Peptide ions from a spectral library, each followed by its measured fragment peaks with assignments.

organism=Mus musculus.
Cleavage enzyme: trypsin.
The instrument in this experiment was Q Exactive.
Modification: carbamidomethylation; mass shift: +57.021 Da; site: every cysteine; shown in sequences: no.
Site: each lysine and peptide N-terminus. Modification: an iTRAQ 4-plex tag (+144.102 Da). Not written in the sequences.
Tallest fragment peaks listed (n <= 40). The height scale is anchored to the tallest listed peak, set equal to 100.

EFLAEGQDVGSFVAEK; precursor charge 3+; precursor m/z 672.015
110.07/13.0
120.08/62.8 "imm. F"
136.08/36.5
145.11/22.5 "intact tag"
169.06/7.3
175.12/15.7
186.09/15.7 "internal GQ"
187.11/10.8
207.11/9.4
219.15/8.6
221.13/10.6
242.15/7.3
244.09/9.0 "internal QD"
246.16/10.0 "a1"
249.12/7.9
274.12/15.0 "internal GSF-H2O"
274.15/20.2 "b1"
284.09/18.1
291.21/93.0 "y1"
292.13/10.8 "internal GSF"
297.12/8.2
301.11/17.9 "internal GQD"
402.25/17.7 "y2-H2O"
420.26/44.3 "y2"
421.22/33.4 "b2"
491.29/100.0 "y3"
506.31/19.8 "a3"
534.30/70.6 "b3"
590.36/49.3 "y4"
605.34/78.5 "b4"
669.40/9.4
730.37/8.8
734.38/56.4 "b5"
737.43/17.9 "y5"
791.41/16.1 "b6"
824.46/16.2 "y6"
881.48/45.0 "y7"
919.47/9.9 "b7"
1034.49/61.0 "b8"
1259.60/10.6 "b11-H2O"
How sure: 0.99